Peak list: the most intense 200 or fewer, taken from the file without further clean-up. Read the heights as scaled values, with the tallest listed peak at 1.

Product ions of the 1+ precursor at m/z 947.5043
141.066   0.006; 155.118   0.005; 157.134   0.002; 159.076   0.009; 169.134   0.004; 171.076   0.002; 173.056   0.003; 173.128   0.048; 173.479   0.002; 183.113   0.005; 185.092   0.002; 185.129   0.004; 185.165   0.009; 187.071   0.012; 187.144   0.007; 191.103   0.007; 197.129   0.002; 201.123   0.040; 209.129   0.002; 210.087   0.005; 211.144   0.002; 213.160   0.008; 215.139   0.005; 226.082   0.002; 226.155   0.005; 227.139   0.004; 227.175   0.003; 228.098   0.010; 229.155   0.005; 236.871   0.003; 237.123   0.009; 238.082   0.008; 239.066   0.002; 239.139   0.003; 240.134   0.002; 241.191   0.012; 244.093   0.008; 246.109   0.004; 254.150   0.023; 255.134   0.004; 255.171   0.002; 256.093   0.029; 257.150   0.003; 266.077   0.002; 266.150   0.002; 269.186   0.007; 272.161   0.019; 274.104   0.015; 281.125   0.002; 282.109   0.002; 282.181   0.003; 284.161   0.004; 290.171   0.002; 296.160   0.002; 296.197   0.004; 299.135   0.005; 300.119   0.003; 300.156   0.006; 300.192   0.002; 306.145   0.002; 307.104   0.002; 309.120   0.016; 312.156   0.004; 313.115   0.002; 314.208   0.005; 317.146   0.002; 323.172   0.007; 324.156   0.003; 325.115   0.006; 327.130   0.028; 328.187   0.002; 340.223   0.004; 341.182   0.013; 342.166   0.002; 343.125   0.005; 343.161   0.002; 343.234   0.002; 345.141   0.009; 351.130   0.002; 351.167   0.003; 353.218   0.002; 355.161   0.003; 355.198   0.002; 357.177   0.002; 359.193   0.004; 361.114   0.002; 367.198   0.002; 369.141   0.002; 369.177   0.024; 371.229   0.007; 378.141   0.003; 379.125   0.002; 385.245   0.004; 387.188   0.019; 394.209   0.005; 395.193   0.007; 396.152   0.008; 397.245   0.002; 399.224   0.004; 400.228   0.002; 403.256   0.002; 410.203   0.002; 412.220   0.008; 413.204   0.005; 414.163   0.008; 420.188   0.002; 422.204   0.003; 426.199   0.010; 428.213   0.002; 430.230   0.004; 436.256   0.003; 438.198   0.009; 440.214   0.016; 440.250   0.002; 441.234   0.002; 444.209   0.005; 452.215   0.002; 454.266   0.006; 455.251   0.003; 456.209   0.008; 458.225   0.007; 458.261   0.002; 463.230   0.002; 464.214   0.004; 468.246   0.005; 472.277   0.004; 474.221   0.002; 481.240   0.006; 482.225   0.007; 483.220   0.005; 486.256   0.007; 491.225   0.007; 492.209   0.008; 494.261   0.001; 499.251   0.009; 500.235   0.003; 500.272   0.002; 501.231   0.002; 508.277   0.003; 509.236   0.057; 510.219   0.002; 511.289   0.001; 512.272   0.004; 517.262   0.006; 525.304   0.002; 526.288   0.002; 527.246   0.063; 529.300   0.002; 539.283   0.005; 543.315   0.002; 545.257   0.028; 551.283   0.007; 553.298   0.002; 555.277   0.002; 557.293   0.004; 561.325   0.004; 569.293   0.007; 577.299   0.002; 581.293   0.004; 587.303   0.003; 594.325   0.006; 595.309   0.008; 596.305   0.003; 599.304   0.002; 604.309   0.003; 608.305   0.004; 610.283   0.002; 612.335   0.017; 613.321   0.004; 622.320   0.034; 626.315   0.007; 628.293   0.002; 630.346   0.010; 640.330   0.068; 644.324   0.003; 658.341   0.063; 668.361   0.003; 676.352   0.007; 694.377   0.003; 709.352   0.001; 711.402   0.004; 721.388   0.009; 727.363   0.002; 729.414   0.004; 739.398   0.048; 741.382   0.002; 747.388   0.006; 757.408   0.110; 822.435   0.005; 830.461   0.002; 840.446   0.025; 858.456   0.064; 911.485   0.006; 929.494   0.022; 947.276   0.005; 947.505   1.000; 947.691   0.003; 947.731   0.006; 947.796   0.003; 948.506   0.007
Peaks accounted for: [(191.103, "y2 +TA"), (290.171, "y3 +V"), (403.256, "y4 +I"), (561.325, "y6 +GT"), (676.352, "y7 +D"), (747.388, "y8 +A"), (201.123, "b2 +SL"), (272.161, "b3 +A"), (387.188, "b4 +D"), (444.209, "b5 +G"), (545.257, "b6 +T"), (658.341, "b7 +I"), (757.408, "b8 +V"), (858.456, "b9 +T"), (385.245, "y4-H2O"), (543.315, "y6-H2O"), (426.199, "b5-H2O"), (527.246, "b6-H2O"), (640.330, "b7-H2O"), (739.398, "b8-H2O"), (840.446, "b9-H2O"), (173.128, "a2"), (359.193, "a4"), (517.262, "a6"), (630.346, "a7"), (729.414, "a8"), (830.461, "a9"), (929.494, "p-H2O"), (947.505, "p"), (141.066, "internal-GT-H2O"), (157.134, "internal-LA-CO"), (159.076, "internal-GT"), (173.056, "internal-DG"), (185.129, "internal-LA"), (185.165, "internal-IV-CO"), (187.071, "internal-AD"), (187.144, "internal-TI-CO"), (197.129, "internal-TI-H2O"), (213.160, "internal-IV"), (215.139, "internal-TI"), (244.093, "internal-ADG"), (256.093, "internal-DGT-H2O"), (274.104, "internal-DGT"), (296.197, "internal-TIV-H2O"), (300.156, "internal-LAD"), (314.208, "internal-TIV"), (345.141, "internal-ADGT"), (357.177, "internal-LADG"), (371.229, "internal-GTIV")]
Top hit: SLADGTIVTA (0.99)
Mods: none | Monoisotopic mass: 946.4971 Da | Matched intensity: 71% | Bonds covered: 8 of 9 | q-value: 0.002 | Source protein: Nuclear receptor coactivator 3 (NCOA3, Q9Y6Q9) | Residues: 336-345

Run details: Species: Homo sapiens. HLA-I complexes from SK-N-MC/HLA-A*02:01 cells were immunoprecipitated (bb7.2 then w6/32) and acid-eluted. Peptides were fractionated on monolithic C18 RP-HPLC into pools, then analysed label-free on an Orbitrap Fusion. Conditions of this sample: run type: fraction series; strain: SK-N-MC expressing HLA-A*02:01; material: cells; health: Ewing sarcoma; treatment: interferon gamma; dose: 100 IU/mL; time: 24 h; extract: HLA class I peptides (bb7.2 immunoprecipitation); fraction: 6. The peptides were not produced by a protease digestion step. Spectra were acquired by HCD fragmentation; the instrument was Orbitrap Fusion.